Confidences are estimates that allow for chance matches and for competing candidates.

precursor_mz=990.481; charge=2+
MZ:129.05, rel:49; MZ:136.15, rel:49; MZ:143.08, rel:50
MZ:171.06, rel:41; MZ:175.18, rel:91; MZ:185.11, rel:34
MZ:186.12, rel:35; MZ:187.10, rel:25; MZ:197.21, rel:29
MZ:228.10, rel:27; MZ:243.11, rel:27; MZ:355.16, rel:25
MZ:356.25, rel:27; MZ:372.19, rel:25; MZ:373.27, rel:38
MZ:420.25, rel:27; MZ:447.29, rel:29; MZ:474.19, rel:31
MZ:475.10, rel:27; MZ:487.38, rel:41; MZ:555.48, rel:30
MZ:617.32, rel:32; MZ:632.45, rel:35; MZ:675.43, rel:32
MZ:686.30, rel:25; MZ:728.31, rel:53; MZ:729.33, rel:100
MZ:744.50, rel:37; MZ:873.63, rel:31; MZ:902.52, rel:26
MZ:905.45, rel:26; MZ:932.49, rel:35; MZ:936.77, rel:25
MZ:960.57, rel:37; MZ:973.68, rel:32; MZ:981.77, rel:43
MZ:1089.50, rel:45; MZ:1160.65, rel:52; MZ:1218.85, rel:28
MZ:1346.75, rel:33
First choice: AVANYDSVAESEGAENIIK
Match confidence: secure, 99%
Modifications: none
Backbone bonds with an ion: 9 of 18
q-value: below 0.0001
Observed mass: 1978.947 Da
Residues whose order the peaks leave open: A1-V2, A3-N4, Y5-D6, S7-V8, A9-E10, G13-E15, I17-K19
Fragment matches: 373.27 (y3 +IIK), 487.38 (y4 +N), 744.50 (y7 +GAE), 873.63 (y8 +E), 960.57 (y9 +S), 1160.65 (y11 +AE), 1346.75 (y13 +SV), 905.45 (y17++), 171.06 (b2 +AV), 356.25 (b4 +AN), 617.32 (b6-NH3), 143.08 (a2), 1089.50 (y10 or b11-H2O), 981.77 (prec-H2O++), 136.15 (Imm-Y)

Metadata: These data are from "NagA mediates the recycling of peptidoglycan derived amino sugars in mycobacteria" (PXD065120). The sample was obtained from Mycolicibacterium smegmatis. The sample: material: whole cells; medium: Middlebrook 7H9; time: mid-exponential phase (OD600 0.8); genotype: wild type. Protease used: trypsin. Acquisition was done on Orbitrap Fusion. The fragment scans are low resolution (about ±0.5 m/z).